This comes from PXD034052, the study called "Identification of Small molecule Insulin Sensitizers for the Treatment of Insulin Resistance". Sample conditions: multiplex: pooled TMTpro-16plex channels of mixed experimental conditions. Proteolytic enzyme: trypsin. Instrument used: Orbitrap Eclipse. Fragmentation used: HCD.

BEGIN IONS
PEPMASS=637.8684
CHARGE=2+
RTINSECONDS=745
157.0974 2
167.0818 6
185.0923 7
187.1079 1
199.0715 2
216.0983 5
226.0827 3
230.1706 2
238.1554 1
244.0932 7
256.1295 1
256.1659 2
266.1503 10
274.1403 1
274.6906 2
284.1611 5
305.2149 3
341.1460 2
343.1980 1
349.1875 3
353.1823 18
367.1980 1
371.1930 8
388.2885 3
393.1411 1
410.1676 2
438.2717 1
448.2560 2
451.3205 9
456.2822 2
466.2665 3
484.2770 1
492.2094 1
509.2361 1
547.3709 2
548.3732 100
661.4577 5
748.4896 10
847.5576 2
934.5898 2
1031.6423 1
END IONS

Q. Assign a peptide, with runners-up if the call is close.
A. NEPSVSIPK(+304.21)
Posterior probability: 99%

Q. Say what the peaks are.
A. {"y1+ +K(+304.21)": 451.32, "y2+ +P": 548.37, "y3+ +I": 661.46, "y4+ +S": 748.49, "y5+ +V": 847.56, "y6+ +S": 934.59, "y7+ +P": 1031.64, "b2+ +NE": 244.09, "b3+ +P": 341.15, "b2-H2O+": 226.08, "b4-H2O+": 410.17, "b5-H2O+": 509.24, "a2+": 216.10, "internal PS-CO": 157.10, "internal PS-H2O": 167.08, "internal PS": 185.09, "internal SV": 187.11, "internal SVS-H2O": 256.13, "internal PSV-H2O": 266.15, "internal SVS": 274.14, "internal PSV": 284.16, "internal PSVS": 371.19, "internal PSVSI": 484.28, "cleaved tag": 305.21}

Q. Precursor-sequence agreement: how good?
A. The mass error is +1.6 ppm, as the calculated m/z is 637.8674.